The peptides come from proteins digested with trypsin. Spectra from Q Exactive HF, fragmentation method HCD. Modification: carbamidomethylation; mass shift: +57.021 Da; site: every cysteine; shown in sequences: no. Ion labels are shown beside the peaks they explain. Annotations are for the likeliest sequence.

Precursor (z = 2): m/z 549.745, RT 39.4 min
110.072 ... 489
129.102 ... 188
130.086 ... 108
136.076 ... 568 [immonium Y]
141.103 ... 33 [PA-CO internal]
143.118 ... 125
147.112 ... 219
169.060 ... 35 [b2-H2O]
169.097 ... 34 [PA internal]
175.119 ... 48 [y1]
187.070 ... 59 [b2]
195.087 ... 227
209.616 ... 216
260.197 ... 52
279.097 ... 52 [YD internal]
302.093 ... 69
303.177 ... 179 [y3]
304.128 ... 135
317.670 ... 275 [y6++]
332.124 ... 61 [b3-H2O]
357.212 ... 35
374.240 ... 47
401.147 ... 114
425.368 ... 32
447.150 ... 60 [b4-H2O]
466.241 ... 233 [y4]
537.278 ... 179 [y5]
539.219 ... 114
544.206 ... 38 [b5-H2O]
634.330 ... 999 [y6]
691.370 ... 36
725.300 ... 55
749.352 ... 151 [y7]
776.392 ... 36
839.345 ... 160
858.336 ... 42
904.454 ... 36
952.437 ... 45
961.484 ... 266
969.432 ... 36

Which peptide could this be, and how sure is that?
EGYDPAYGAR
Confidence in the match: 0.99